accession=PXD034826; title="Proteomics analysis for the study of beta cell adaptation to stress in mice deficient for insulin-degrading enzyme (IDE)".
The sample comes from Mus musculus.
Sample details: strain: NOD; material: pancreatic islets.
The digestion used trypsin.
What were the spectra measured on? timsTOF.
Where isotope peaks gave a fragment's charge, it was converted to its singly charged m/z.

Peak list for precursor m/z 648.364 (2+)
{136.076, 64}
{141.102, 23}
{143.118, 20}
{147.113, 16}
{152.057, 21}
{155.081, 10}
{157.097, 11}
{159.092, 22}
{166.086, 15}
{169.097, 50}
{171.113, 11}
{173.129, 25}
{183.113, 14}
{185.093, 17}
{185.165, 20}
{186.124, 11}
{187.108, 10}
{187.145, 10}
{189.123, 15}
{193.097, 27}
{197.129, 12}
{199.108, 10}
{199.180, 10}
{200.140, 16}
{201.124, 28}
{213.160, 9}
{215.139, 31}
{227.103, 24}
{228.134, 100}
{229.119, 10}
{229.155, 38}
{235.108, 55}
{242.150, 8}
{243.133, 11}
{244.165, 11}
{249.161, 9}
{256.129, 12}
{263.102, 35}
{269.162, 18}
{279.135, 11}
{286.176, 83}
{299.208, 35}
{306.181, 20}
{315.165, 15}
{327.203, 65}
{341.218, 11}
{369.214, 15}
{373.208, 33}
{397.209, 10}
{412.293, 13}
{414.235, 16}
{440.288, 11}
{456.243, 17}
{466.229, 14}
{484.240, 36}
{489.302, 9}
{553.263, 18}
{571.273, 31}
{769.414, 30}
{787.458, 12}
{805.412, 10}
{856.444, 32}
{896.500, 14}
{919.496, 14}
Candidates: {"GGLVISPEGLSPAV": "confident, 99%"}
Monoisotopic mass: 1294.7133 Da; Intensity explained: 36%; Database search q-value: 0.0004
Explained peaks: 171.113 y2-H2O+ | 189.123 y2+ | 200.140 a3+ | 228.134 b3+ | 256.129 internal-SPA | 286.176 y3+ | 299.208 a4+ | 327.203 b4+ | 369.214 internal-LSPA | 373.208 y4+ | 397.209 internal-PEGL | 412.293 a5+ | 440.288 b5+ | 484.240 internal-PEGLS | 769.414 y8+ | 856.444 y9+